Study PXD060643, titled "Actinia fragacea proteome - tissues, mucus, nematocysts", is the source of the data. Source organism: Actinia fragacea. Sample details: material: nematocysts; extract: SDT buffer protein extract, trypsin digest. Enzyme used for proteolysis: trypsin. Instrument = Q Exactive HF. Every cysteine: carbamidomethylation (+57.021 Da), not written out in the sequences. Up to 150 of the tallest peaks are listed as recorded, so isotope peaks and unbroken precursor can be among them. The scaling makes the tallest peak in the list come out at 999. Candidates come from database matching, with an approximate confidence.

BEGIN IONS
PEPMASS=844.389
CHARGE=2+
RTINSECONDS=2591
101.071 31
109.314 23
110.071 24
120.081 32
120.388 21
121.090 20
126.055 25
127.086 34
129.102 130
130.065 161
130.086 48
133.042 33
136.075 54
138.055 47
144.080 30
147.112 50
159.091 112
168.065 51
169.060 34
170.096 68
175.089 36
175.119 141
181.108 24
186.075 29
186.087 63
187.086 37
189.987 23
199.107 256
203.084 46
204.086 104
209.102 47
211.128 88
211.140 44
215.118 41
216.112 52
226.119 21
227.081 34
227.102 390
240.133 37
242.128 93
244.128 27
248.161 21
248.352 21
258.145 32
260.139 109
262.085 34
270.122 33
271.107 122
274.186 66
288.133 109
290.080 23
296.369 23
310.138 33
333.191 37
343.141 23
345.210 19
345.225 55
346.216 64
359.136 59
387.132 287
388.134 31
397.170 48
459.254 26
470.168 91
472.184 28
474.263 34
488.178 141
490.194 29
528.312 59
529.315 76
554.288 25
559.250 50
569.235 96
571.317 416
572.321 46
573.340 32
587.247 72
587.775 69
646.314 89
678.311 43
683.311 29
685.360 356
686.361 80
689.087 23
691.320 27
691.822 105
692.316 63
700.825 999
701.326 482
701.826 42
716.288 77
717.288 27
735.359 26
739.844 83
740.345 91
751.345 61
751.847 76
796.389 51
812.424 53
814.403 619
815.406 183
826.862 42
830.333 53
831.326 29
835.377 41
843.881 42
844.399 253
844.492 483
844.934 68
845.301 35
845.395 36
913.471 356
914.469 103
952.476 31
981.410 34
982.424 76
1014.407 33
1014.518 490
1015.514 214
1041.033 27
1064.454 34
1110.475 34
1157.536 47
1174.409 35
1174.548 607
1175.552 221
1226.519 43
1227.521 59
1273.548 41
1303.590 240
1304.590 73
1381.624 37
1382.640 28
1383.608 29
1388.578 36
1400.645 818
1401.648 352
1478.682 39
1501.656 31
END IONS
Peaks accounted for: 175.119: y1 +R, 274.186: y2 +V, 345.225: y3 +A, 474.263: y4 +E, 571.317: y5 +P, 685.360: y6 +N, 814.403: y7 +E, 913.471: y8 +V, 1014.518: y9 +T, 1174.548: y10 +C, 587.775: y10^2, 1303.590: y11 +E, 1400.645: y12 +P, 700.825: y12^2, 751.345: y13^2 +T, 288.133: b2 +WT, 554.288: y5-17, 796.389: y7-18, 1383.608: y12-17, 691.822: y12-18^2, 270.122: b2-18, 260.139: a2, 835.377: precursor-18^2, 199.107: int. TP, 227.102: int. PE, 262.085: int. CT, 290.080: int. EC, 387.132: int. PEC, 488.178: int. TPEC, 490.194: int. ECTV, 587.247: int. PECTV, 716.288: int. PECTVE, 133.042: imm(C(cam)), 159.091: imm(W), 388.134: int. PEC isotope, 572.321: y5 isotope, 686.361: y6 isotope, 701.326: y12^2 isotope, 701.826: y12^2 2nd isotope, 717.288: int. PECTVE isotope, 751.847: y13^2 isotope, 815.406: y7 isotope, 914.469: y8 isotope, 1015.514: y9 isotope, 1175.552: y10 isotope, 1304.590: y11 isotope, 1401.648: y12 isotope
Candidates, best first:
#1 WTPECTVENPEAVR 99%
Modifications: only the fixed ones
Molecular formula: C72H110N20O25S
Calculated monoisotopic mass: 1686.7672 Da
Explained intensity: 65%
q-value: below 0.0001